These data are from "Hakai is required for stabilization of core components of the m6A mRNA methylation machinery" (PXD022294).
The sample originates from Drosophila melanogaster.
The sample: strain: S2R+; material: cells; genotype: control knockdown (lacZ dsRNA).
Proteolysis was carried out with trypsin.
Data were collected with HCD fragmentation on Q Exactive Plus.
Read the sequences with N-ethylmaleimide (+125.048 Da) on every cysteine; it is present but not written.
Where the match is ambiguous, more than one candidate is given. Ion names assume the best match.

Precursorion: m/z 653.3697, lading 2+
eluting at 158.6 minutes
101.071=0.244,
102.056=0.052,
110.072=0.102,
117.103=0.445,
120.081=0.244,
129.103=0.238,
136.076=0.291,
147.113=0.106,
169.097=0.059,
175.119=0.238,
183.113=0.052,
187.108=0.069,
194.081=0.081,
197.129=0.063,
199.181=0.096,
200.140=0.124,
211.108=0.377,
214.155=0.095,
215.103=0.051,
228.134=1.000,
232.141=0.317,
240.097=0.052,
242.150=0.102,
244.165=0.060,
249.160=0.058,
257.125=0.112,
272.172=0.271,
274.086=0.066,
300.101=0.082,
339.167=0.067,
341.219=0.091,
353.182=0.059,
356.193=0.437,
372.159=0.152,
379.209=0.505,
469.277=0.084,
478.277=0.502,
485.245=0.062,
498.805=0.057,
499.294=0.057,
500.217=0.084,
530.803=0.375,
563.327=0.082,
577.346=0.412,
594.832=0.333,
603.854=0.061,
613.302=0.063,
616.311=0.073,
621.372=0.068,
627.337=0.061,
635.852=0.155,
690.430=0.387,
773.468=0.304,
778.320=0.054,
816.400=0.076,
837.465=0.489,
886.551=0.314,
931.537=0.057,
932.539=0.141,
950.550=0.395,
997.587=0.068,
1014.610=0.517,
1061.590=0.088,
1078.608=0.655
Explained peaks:
  101.071 immonium Q
  120.081 immonium F
  175.119 y1
  200.140 a2
  211.108 b2-17
  214.155 int(QL-28)
  228.134 b2
  232.141 y2
  242.150 int(QL)
  257.125 int(QQ)
  339.167 b3-17
  356.193 b3
  379.209 y3
  469.277 b4
  478.277 y4
  577.346 y5
  616.311 b5
  621.372 p-64^2+
  690.430 y6
  773.468 y7-64
  837.465 y7
  886.551 y8-64
  950.550 y8
  1014.610 y9-64
  1061.590 y9-17
  1078.608 y9
Possible sequences:
  VQQLM[Oxidation]IVVFGR | 99%
Elemental formula: C59H100N16O15S
Error: -2.0 ppm
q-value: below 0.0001
Protein: Nuclear pore complex protein Nup205 (Nup205, Q8IQV9)
Position in protein: 1818-1828
Neutral mass: 1304.725 Da